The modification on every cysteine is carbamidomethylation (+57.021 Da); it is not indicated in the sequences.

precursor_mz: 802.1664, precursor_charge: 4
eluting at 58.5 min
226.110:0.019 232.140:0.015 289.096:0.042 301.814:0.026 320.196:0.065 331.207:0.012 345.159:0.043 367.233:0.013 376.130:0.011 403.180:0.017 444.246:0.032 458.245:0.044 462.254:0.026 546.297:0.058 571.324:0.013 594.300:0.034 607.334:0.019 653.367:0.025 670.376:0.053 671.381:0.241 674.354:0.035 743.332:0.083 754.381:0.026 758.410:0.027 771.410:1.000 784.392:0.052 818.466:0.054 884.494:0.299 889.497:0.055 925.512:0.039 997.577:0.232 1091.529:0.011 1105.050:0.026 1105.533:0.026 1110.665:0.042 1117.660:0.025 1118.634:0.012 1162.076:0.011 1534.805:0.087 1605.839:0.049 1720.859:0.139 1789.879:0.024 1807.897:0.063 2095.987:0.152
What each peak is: y2 +GR at 232.14 | y3 +V at 331.21 | y5 +SQ at 546.30 | y6 +Q at 674.35 | y7 +P at 771.41 | y8 +I at 884.49 | y9 +I at 997.58 | y10 +L at 1110.67 | b3 +AIC at 345.16 | b4 +I at 458.25 | b5 +L at 571.32 | b10 at 1117.66 | b12 2+ +ST at 653.37 | b14 +ND at 1534.81 | b15 +A at 1605.84 | b16 +D at 1720.86 | b17 +S at 1807.90 | b19 +CQ at 2095.99 | b20 2+ +L at 1105.05 | y7-NH3 at 754.38 | b7-H2O at 818.47 | b17-H2O at 1789.88 | int CQ at 289.10 | int SCQ at 376.13
Possible identities: {"AICILKHPLASTNDADSCQLIIPQSQVGR": 0.99}
Formula: C136H229N41O44S2 | Precursor error: -0.6 ppm | Share of listed intensity explained: 75% | Cleavages seen: 17 of 28 | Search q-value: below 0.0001 | Protein's organism: Sordaria macrospora | Precursor neutral mass: 3204.636 Da | Order not shown by the fragments: A1-C3, K6-A10, S11-T12, N13-D14, C18-Q19, S25-Q26, G28-R29

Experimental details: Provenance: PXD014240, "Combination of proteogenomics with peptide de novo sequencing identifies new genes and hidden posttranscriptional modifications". Organism of origin: Sordaria macrospora. Sample details: strain: R19027 (wild type); genotype: wild type; genome: PRJNA391581; material: mycelium; time: 7 days; medium: BMM liquid medium; method: trypsin digestion, pH 8. For digestion, trypsin was used.